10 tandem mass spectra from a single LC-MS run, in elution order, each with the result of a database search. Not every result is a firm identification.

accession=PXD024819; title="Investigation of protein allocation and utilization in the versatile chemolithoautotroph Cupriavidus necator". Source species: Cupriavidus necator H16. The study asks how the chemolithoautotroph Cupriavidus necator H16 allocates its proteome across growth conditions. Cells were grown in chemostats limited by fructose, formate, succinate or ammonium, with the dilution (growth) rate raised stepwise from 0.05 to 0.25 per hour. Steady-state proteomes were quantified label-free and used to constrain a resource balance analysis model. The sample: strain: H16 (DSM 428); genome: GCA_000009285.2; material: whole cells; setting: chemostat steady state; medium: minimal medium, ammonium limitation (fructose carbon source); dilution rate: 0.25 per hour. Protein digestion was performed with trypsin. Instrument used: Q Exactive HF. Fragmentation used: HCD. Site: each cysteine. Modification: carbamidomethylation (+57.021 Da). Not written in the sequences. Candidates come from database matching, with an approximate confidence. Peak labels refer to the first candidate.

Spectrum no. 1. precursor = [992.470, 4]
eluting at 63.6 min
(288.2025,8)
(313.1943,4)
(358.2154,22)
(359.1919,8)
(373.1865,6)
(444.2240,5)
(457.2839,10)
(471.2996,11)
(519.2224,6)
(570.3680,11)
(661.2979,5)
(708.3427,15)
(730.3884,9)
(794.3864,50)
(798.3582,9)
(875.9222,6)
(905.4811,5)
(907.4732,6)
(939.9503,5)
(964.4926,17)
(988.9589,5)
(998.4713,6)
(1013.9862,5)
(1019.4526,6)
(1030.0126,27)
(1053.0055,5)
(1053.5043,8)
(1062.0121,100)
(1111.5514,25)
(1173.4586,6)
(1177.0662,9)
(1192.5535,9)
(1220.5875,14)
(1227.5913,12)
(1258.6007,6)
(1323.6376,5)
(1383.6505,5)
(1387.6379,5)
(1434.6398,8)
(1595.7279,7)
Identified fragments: 1062.0121 -> y19++; 1030.0126 -> y19-CH4SO++; 1111.5514 -> y20++; 358.2154 -> b3; 708.3427 -> y19+++; 1220.5875 -> b11; 1227.5913 -> y22++; 570.3680 -> b5; 471.2996 -> b4; 457.2839 -> int. LMLV; 1177.0662 -> y21++; 1192.5535 -> y11; 798.3582 -> y7; 1053.5043 -> y19-NH3++; 359.1919 -> y3; 1595.7279 -> b14-H2O; 373.1865 -> int. PFQ; 519.2224 -> y4; 875.9222 -> y16++; 998.4713 -> y9; 661.2979 -> y6; 1053.0055 -> y19-H2O++; 905.4811 -> b8; 444.2240 -> int. PFQA; 1383.6505 -> b12; 939.9503 -> y17++
Proposed sequence: ILMLVGDYAEDYETMVPFQALQM[Oxidation]VGHTVHAACPDK at M+1
Match confidence: secure
Also possible: none in contention
PTMs: oxidation on M23
Cleavages seen: 18 of 34
Organism: Cupriavidus necator
Precursor neutral mass: 3965.851 Da (M+1 peak)

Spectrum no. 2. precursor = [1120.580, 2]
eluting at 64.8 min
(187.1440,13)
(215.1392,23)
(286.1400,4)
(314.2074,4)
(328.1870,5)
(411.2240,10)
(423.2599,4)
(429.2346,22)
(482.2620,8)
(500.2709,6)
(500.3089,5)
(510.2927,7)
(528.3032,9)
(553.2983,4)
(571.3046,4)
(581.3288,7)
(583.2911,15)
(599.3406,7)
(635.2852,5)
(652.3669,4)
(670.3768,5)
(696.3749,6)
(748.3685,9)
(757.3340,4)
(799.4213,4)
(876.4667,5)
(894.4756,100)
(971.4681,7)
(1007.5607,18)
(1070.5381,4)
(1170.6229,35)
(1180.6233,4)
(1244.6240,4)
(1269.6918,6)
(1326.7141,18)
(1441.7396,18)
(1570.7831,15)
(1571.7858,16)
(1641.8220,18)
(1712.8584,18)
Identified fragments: 894.4756 -> y7; 1170.6229 -> y9; 215.1392 -> b2; 429.2346 -> b4; 1641.8220 -> y14; 1007.5607 -> y8; 1441.7396 -> y12; 1326.7141 -> y11; 1712.8584 -> y15; 1571.7858 -> y13 13C; 1570.7831 -> y13; 583.2911 -> y4; 187.1440 -> a2; 411.2240 -> b4-H2O; 528.3032 -> b5; 748.3685 -> int. PTLCYL; 599.3406 -> b6; 971.4681 -> b10; 581.3288 -> b6-H2O; 510.2927 -> b5-H2O; 696.3749 -> y5; 1269.6918 -> y10; 670.3768 -> b7; 500.3089 -> a5; 328.1870 -> int. LVD; 635.2852 -> int. PTLCY; 876.4667 -> y7-H2O; 314.2074 -> b3; 652.3669 -> b7-H2O; 286.1400 -> int. DVA; 423.2599 -> y3; 1070.5381 -> b11; 799.4213 -> b8
Proposed sequence: TLVDVAAEN[Deamidated]GVYIPTLCYLK
Match confidence: secure
Also possible: none in contention
PTMs: deamidation on N9
Cleavages seen: 15 of 19
Organism: Cupriavidus necator
Precursor neutral mass: 2239.145 Da

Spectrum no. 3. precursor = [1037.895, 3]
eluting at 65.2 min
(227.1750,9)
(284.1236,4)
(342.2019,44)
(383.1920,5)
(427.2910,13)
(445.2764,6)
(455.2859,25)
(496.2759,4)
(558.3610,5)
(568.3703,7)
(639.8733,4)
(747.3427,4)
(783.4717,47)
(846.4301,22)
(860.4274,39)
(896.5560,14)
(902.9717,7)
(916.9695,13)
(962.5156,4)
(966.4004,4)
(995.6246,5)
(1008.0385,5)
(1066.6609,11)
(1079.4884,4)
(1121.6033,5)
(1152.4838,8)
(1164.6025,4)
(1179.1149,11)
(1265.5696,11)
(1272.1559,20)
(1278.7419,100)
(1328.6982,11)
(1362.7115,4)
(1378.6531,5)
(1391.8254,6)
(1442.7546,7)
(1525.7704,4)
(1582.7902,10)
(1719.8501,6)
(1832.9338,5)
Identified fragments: 1278.7419 -> y13; 783.4717 -> y8; 342.2019 -> b3; 860.4274 -> b14++; 455.2859 -> b4; 1272.1559 -> y23++; 896.5560 -> y9; 427.2910 -> a4; 916.9695 -> b15++; 1328.6982 -> y24++; 1066.6609 -> y11; 1179.1149 -> y22++; 1582.7902 -> b13; 227.1750 -> b2; 568.3703 -> b5; 1442.7546 -> y26++; 1719.8501 -> b14; 445.2764 -> y5; 1391.8254 -> y14; 1121.6033 -> y21++; 1832.9338 -> b15; 995.6246 -> y10; 1008.0385 -> y19++; 558.3610 -> y6; 383.1920 -> int. PDAV; 1525.7704 -> b12; 496.2759 -> int. PDAVL; 639.8733 -> y13++; 1362.7115 -> b11; 284.1236 -> int. PDA; 1164.6025 -> b20++
Proposed sequence: LIDILWDVQHEYGHIPDAVLPQLGAGLK at M+1
Match confidence: secure
Also possible: none in contention
PTMs: none
Cleavages seen: 18 of 27
Organism: Cupriavidus necator
Precursor neutral mass: 3110.663 Da (M+1 peak)

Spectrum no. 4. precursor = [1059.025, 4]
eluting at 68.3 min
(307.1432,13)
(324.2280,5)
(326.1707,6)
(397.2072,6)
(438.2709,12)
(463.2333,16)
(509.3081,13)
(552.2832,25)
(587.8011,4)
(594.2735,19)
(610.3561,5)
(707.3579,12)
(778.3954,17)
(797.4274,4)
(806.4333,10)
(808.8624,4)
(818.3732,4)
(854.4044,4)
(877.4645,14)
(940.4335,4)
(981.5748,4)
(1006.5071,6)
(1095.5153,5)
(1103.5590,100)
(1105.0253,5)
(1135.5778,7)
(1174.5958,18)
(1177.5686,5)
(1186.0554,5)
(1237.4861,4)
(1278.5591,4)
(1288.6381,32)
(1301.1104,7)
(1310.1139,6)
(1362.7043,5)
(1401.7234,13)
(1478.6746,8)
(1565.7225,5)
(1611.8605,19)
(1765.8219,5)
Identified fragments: 1103.5590 -> y10; 1288.6381 -> y12; 552.2832 -> y10++; 594.2735 -> y5; 1611.8605 -> y15; 1174.5958 -> y11; 778.3954 -> y7; 463.2333 -> y4; 877.4645 -> y8; 1401.7234 -> y13; 509.3081 -> int. PIINA; 307.1432 -> y2; 438.2709 -> int. PIIN; 707.3579 -> y6; 806.4333 -> y15++; 1478.6746 -> b13; 1301.1104 -> b25-H2O++; 397.2072 -> int. APEV; 1310.1139 -> b25++; 326.1707 -> int. PEV; 1006.5071 -> y9; 324.2280 -> int. PII; 1095.5153 -> b22-H2O++; 1765.8219 -> b16; 1186.0554 -> b23++; 940.4335 -> b18++; 797.4274 -> y15-H2O++; 1278.5591 -> b11; 587.8011 -> y11++
Proposed sequence: LKPDQM[Oxidation]QGGCFSISSLGGLGGTYFTPIINAPEVAIMGVCK at M+3
Match confidence: favoured
Also possible: LKPDQM[Oxidation]QGGCFSISSLGGIGGTYFTPIINAPEVAIMGVCK at M+3, outside chance
I/L variants: identical fragment masses.
Precursor neutral mass: 4232.071 Da (M+3 peak)

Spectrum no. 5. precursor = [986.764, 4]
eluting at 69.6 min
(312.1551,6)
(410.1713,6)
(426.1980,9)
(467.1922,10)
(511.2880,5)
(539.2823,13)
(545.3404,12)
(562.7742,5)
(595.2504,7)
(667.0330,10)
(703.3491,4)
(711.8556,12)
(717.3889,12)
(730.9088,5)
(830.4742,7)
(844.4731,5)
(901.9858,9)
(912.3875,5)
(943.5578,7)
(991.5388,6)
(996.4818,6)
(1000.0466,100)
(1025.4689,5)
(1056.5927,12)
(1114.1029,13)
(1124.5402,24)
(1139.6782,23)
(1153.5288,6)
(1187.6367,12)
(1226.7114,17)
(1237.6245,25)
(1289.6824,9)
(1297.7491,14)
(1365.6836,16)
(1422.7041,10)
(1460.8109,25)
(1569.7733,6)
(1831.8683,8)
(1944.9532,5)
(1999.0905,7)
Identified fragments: 1000.0466 -> y18++; 1237.6245 -> b11; 1460.8109 -> y13; 1124.5402 -> b10; 1139.6782 -> y10; 1226.7114 -> y11; 1365.6836 -> b12; 1297.7491 -> y12; 1114.1029 -> y20++; 539.2823 -> int. PVDNI; 717.3889 -> y6; 711.8556 -> b13++; 1056.5927 -> y19++; 1187.6367 -> y21++; 545.3404 -> y4; 1422.7041 -> b13; 667.0330 -> y18+++; 467.1922 -> int. GFFD; 1289.6824 -> y23++; 901.9858 -> y16++; 426.1980 -> int. PVDN; 1831.8683 -> b16; 830.4742 -> y7; 1999.0905 -> y18; 943.5578 -> y8; 991.5388 -> y18-NH3++; 996.4818 -> b9; 1569.7733 -> b14; 410.1713 -> int. FFD; 312.1551 -> int. PVD; 1944.9532 -> b17; 844.4731 -> y15++; 730.9088 -> y13++; 562.7742 -> b10++; 703.3491 -> b13-NH3++
Proposed sequence: VLTMDLHADQIQGFFDIPVDNIYASPVLLGDLREK at M+1
Match confidence: secure
Also possible: none in contention
PTMs: none
Cleavages seen: 19 of 34
Organism: Cupriavidus necator
Precursor neutral mass: 3943.027 Da (M+1 peak)

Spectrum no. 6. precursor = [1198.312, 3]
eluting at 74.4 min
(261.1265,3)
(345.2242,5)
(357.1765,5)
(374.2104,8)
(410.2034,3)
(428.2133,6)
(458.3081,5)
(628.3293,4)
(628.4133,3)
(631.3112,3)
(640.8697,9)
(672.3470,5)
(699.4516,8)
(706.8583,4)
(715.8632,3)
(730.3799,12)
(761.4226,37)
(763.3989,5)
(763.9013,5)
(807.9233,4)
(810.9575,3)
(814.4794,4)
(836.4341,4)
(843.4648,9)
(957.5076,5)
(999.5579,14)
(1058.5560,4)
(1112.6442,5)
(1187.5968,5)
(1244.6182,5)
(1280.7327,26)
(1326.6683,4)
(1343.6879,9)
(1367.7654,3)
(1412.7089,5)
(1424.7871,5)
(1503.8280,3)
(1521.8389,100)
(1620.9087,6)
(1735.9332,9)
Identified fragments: 1521.8389 -> y16; 761.4226 -> y16++; 1280.7327 -> y13; 999.5579 -> y10; 730.3799 -> b6; 1735.9332 -> y18; 1343.6879 -> b12; 640.8697 -> y13++; 843.4648 -> b7; 374.2104 -> b3; 699.4516 -> y7; 1620.9087 -> y17; 1424.7871 -> y15; 1244.6182 -> b11; 1112.6442 -> y11; 957.5076 -> b8; 1187.5968 -> b10; 357.1765 -> int. EQV; 345.2242 -> y3; 458.3081 -> y4; 1412.7089 -> b13-H2O; 1058.5560 -> b9; 1326.6683 -> b12-NH3; 814.4794 -> y8; 631.3112 -> b5; 261.1265 -> b2; 810.9575 -> y17++; 1367.7654 -> y14; 410.2034 -> int. PGSPA; 628.4133 -> y6; 1503.8280 -> y16-H2O
Proposed sequence: M[Oxidation]LIEQVLNTEGVSLAGALDVPGSPALGQDAGLLLGR at M+2
Match confidence: secure
Also possible: none in contention
PTMs: oxidation on M1
Cleavages seen: 23 of 35
Organism: Cupriavidus necator
Precursor neutral mass: 3591.914 Da (M+2 peak)

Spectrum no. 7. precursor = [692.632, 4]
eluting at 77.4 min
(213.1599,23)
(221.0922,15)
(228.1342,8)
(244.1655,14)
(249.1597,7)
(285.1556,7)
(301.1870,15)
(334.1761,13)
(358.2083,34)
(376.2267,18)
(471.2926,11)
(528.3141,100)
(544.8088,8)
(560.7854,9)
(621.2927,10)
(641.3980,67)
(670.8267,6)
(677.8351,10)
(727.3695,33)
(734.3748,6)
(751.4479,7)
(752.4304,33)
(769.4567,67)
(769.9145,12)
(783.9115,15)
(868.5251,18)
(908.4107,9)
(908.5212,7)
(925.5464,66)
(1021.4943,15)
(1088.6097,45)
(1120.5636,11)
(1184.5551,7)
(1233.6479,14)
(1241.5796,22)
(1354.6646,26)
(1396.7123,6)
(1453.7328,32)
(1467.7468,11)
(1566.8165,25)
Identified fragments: 528.3141 -> y6; 641.3980 -> y7; 769.4567 -> y8; 925.5464 -> y10; 1088.6097 -> y11; 358.2083 -> y4; 727.3695 -> b14++; 752.4304 -> y8-NH3; 1453.7328 -> b14; 1566.8165 -> b15; 213.1599 -> b2; 868.5251 -> y9; 221.0922 -> int. YG; 301.1870 -> y3; 783.9115 -> b15++; 1021.4943 -> b10; 1233.6479 -> b12; 244.1655 -> y2; 334.1761 -> int. LYG; 471.2926 -> y5; 1120.5636 -> b11; 560.7854 -> b11++; 228.1342 -> int. VQ; 544.8088 -> y11++; 285.1556 -> int. GVQ; 908.5212 -> y10-NH3; 1396.7123 -> b13
Proposed sequence: LVN[Deamidated]GELDAAHVLYGLIYGVQLGIGGPK
Match confidence: probable
Also possible: none in contention
PTMs: deamidation on N3
Cleavages seen: 17 of 26
Organism: Cupriavidus necator
Precursor neutral mass: 2766.499 Da

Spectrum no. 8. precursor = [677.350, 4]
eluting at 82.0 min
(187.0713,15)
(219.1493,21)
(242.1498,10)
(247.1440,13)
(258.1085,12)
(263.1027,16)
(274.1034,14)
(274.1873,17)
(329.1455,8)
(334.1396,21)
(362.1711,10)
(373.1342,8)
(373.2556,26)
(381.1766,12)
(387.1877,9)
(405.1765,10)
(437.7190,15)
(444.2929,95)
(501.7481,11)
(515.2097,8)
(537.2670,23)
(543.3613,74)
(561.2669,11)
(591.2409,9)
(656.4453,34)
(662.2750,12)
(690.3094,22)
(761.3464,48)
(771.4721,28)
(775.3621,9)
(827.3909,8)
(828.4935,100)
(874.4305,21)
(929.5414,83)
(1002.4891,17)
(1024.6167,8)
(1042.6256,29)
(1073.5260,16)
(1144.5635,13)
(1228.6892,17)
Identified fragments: 828.4935 -> y8; 444.2929 -> y4; 929.5414 -> y9; 543.3613 -> y5; 761.3464 -> b7; 656.4453 -> y6; 1042.6256 -> y10; 771.4721 -> y7; 373.2556 -> y3; 690.3094 -> b6; 219.1493 -> a2; 334.1396 -> int. FDA; 874.4305 -> b8; 1002.4891 -> b9; 274.1873 -> y2; 1228.6892 -> y12; 263.1027 -> int. FD; 1073.5260 -> b10; 187.0713 -> int. DA; 274.1034 -> int. TGD; 247.1440 -> b2; 1144.5635 -> b11; 258.1085 -> int. QE; 561.2669 -> b5; 362.1711 -> b3; 405.1765 -> int. AAFD; 242.1498 -> int. LQ; 387.1877 -> int. LTGD; 329.1455 -> int. AQE; 373.1342 -> int. DAGE; 1024.6167 -> y10-H2O
Proposed sequence: VFDAQEALQAAFDAGELTGDLVAVVR at M+1
Match confidence: secure
Also possible: none in contention
PTMs: none
Cleavages seen: 19 of 25
Organism: Cupriavidus necator
Precursor neutral mass: 2705.371 Da (M+1 peak)

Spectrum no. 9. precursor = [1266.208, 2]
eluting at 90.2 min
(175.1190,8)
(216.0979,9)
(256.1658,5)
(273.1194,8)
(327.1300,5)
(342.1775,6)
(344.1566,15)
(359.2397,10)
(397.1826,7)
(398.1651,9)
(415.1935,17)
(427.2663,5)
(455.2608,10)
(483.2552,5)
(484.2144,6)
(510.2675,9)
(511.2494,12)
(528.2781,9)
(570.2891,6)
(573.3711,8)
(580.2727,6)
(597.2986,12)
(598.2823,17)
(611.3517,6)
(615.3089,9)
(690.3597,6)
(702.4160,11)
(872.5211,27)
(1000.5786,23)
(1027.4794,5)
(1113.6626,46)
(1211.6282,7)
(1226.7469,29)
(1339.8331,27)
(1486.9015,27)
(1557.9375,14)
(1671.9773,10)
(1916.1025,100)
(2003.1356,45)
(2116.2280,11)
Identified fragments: 1916.1025 -> y17; 1113.6626 -> y10; 2003.1356 -> y18; 1226.7469 -> y11; 872.5211 -> y8; 1486.9015 -> y13; 1339.8331 -> y12; 1000.5786 -> y9; 598.2823 -> b7-NH3; 415.1935 -> b5; 344.1566 -> b4; 1557.9375 -> y14; 597.2986 -> b7-H2O; 511.2494 -> b6-NH3; 702.4160 -> y6; 2116.2280 -> y19; 1671.9773 -> y15; 359.2397 -> y3; 398.1651 -> b5-NH3; 615.3089 -> b7; 216.0979 -> b2; 510.2675 -> b6-H2O; 528.2781 -> b6; 573.3711 -> y5; 273.1194 -> b3; 175.1190 -> y1; 397.1826 -> b5-H2O; 690.3597 -> int. PFNAFL; 256.1658 -> int. AAL; 327.1300 -> b4-NH3; 1027.4794 -> b11-NH3
Proposed sequence: NTGAALSPFNAFLILQGIETLALR at M+1
Match confidence: secure
Also possible: none in contention
PTMs: none
Cleavages seen: 18 of 23
Organism: Cupriavidus necator
Precursor neutral mass: 2530.401 Da (M+1 peak)

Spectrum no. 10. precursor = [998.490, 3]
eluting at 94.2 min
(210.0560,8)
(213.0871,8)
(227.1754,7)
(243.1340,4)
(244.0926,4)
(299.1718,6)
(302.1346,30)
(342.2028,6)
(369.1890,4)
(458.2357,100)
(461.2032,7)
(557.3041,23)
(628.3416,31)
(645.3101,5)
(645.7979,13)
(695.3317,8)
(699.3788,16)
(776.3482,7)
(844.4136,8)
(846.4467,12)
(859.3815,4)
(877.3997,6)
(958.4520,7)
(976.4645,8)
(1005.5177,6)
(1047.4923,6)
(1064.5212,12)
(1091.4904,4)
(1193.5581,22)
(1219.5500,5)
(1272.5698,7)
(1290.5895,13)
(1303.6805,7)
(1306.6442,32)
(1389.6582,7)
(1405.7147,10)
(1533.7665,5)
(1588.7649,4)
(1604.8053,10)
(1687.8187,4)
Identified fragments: 458.2357 -> y4; 1306.6442 -> y11; 628.3416 -> y6; 302.1346 -> y3; 557.3041 -> y5; 1193.5581 -> y10; 699.3788 -> y7; 1290.5895 -> b12; 846.4467 -> y8; 1064.5212 -> y9; 1604.8053 -> y14; 1405.7147 -> y12; 213.0871 -> int. PD; 976.4645 -> b9; 1272.5698 -> b12-H2O; 461.2032 -> int. LEW[Dioxidation]; 776.3482 -> b7; 958.4520 -> b9-H2O; 1389.6582 -> b13; 227.1754 -> b2; 299.1718 -> int. QAV; 342.2028 -> b3; 1047.4923 -> y9-NH3; 877.3997 -> b8; 1533.7665 -> y13; 1219.5500 -> b11; 645.3101 -> b6; 1588.7649 -> b15; 369.1890 -> int. RPD; 1687.8187 -> b16; 243.1340 -> int. LE; 1091.4904 -> b10; 859.3815 -> b8-H2O; 244.0926 -> int. DQ
Proposed sequence: LLDTSDMTVDQAVAQVLEW[Dioxidation]FAAVRPDA
Match confidence: probable
Also possible: none in contention
PTMs: dioxidation on W19
Cleavages seen: 21 of 26
Organism: Cupriavidus necator
Precursor neutral mass: 2992.448 Da